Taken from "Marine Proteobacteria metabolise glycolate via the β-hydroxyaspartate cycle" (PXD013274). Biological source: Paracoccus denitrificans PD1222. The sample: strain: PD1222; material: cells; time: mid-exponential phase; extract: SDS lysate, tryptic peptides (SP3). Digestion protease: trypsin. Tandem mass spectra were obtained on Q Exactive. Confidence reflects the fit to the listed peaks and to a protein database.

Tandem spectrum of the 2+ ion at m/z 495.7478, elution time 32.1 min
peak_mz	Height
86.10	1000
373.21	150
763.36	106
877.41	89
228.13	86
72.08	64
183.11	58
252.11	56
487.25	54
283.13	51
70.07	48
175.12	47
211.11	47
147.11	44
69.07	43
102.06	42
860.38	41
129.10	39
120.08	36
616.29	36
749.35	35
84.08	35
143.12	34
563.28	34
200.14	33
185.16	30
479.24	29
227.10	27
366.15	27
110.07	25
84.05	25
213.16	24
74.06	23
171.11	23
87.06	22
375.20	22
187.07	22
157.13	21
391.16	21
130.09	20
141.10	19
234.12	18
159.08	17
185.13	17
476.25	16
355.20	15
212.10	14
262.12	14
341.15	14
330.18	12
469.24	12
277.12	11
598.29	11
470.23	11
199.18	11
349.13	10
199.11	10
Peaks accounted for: 147.11 [y1+], 373.21 [y3+], 487.25 [y4+], 616.29 [y5+], 763.36 [y6+], 877.41 [y7+], 228.13 [b2+], 375.20 [b3+], 129.10 [y1-H2O+], 130.09 [y1-NH3+], 355.20 [y3-H2O+], 469.24 [y4-H2O+], 470.23 [y4-NH3+], 598.29 [y5-H2O+], 860.38 [y7-NH3+], 211.11 [b2-NH3+], 200.14 [a2+], 199.11 [internal-PE-CO], 212.10 [internal-NP], 227.10 [internal-PE], 234.12 [internal-NF-CO], 262.12 [internal-NF], 277.12 [internal-FE], 341.15 [internal-ENP], 391.16 [internal-NFE], 70.07 [P immonium], 84.05 [E-H2O immonium], 84.08 [K-NH3 immonium], 86.10 [L/I immonium], 87.06 [N immonium], 102.06 [E immonium], 120.08 [F immonium]
Best candidate: INFENPEK 0.99
Modifications: none; Calculated monoisotopic mass: 989.4818 Da; Backbone bonds with an ion: 6 of 7; Neutral mass: 989.481 Da; Order taken from the database: P6-E7